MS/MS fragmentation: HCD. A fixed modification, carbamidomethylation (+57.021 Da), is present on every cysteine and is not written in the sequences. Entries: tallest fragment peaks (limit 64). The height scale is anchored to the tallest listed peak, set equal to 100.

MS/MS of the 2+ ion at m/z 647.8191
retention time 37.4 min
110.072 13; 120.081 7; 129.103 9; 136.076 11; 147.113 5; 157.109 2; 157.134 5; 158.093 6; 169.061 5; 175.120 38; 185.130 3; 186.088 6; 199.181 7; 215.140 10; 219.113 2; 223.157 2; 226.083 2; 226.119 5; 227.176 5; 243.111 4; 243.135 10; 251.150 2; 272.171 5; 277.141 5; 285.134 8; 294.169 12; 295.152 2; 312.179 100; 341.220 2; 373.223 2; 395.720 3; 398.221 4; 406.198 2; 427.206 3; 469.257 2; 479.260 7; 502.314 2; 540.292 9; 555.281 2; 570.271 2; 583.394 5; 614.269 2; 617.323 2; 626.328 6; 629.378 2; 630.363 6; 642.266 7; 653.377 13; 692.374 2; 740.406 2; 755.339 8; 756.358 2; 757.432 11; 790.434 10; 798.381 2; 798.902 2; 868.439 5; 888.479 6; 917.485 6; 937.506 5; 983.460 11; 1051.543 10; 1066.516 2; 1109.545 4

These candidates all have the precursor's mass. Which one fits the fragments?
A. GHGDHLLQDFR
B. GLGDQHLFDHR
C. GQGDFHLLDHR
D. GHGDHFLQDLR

C (GQGDFHLLDHR).

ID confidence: near certain
Marked peaks: 110.072 -> immonium H; 120.081 -> immonium F; 157.109 -> y1-H2O; 158.093 -> a2; 169.061 -> b2-NH3; 175.120 -> y1; 186.088 -> b2; 199.181 -> internal LL-CO; 223.157 -> internal HL-CO; 226.083 -> b3-NH3; 227.176 -> internal LL; 243.111 -> b3; 251.150 -> internal HL; 285.134 -> internal FH; 294.169 -> y2-H2O; 295.152 -> y2-NH3; 312.179 -> y2; 395.720 -> y6++; 398.221 -> internal FHL; 427.206 -> y3; 469.257 -> y7++; 479.260 -> internal HLLD; 540.292 -> y4; 555.281 -> y9++; 614.269 -> a6; 642.266 -> b6; 653.377 -> y5; 755.339 -> b7; 790.434 -> y6; 868.439 -> b8; 937.506 -> y7; 983.460 -> b9; 1109.545 -> y9